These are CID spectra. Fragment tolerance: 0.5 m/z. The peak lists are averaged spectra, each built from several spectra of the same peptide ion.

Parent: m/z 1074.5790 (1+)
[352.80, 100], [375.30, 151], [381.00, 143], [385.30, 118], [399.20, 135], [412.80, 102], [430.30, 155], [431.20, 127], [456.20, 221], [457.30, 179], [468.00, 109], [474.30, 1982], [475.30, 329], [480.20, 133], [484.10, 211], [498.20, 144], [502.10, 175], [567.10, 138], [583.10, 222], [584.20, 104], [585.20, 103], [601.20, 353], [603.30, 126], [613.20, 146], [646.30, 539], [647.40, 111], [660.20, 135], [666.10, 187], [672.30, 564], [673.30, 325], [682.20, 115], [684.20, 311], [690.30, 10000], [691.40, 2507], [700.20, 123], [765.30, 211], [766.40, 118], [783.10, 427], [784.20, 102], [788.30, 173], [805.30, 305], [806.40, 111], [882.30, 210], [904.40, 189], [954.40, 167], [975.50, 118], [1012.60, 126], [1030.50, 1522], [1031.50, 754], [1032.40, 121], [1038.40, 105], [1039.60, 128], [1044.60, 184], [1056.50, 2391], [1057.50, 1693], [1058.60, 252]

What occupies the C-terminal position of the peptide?
Arginine (R).

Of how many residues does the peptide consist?
A total of 10 residues.

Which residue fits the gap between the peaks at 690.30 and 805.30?
The difference is 115.00, which corresponds to aspartate (D), residue mass 115.03.

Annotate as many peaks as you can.
474.30 is y(4), 690.30 is y(6) +SE, 805.30 is y(7) +D, 601.20 is b(6), 882.30 is b(9)-H2O, 1056.50 is precursor-H2O, 475.30 is y(4)+i, 691.40 is y(6)+i, 806.40 is y(7)+i

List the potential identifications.
VAVDSEVTVR
Assignment confidence: confident, 99%
Competing matches: nothing close